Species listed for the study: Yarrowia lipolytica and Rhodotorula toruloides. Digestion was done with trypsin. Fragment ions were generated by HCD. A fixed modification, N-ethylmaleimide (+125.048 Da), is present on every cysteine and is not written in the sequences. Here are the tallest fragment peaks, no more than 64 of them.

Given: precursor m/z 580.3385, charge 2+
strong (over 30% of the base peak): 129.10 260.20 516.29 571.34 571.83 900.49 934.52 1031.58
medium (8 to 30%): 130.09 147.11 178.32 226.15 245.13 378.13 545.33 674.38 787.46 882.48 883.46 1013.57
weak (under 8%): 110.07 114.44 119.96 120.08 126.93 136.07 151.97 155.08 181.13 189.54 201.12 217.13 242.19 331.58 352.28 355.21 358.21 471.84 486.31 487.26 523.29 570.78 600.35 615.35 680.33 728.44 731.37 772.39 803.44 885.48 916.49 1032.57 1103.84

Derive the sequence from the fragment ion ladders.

The precursor is at m/z 580.3385, its charge is 2+, and its neutral mass is 1158.662 Da.

y ions, from the C-terminus, starting at water plus a proton (19.018):
y1 147.11: +128.09 = K
y2 260.20: +113.09 = L/I
y? 545.33: +285.13 = tentatively E + R, or V + W, order unknown
y? 674.38: +129.05 = E
y? 787.46: +113.08 = L/I
y? 934.52: +147.06 = F
y? 1031.58: +97.06 = P
From the final y ion to the whole peptide (MH+): 128.09 = K

Stepping through the b ions from the N-terminus, beginning from a proton (1.007):
b2 226.15: +225.14 = tentatively K + P, order unknown
b4 486.31: +260.16 = tentatively F + L/I, order unknown
b5 615.35: +129.04 = E
b6 728.44: +113.09 = L/I
b8 900.49: +172.05 = tentatively D + G, order unknown
b9 1013.57: +113.08 = L/I
What is left from the last b ion to MH+ less water: 128.09 = K

Partial sequence: KPFLEL[gap 172.05]LK. Mass does not tell L from I, so L stands for either.

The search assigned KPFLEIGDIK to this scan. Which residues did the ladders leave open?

GD weighs 172.048, for the gap of 172.05.
Whole peptide: calculated 1158.665 Da, measured 1158.662.

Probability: 99%
Explained peaks: 147.11 y1, 260.20 y2, 545.33 y5, 674.38 y6, 787.46 y7, 934.52 y8, 1031.58 y9, 516.29 y9^2, 226.15 b2, 486.31 b4, 615.35 b5, 728.44 b6, 900.49 b8, 1013.57 b9, 129.10 y1-H2O, 130.09 y1-NH3, 242.19 y2-H2O, 355.21 b3-H2O, 882.48 b8-H2O, 883.46 b8-NH3, 571.34 precursor-H2O^2, 571.83 precursor-NH3^2, 217.13 int PF-CO, 245.13 int PF, 358.21 int PFL, 487.26 int PFLE, 120.08 F immonium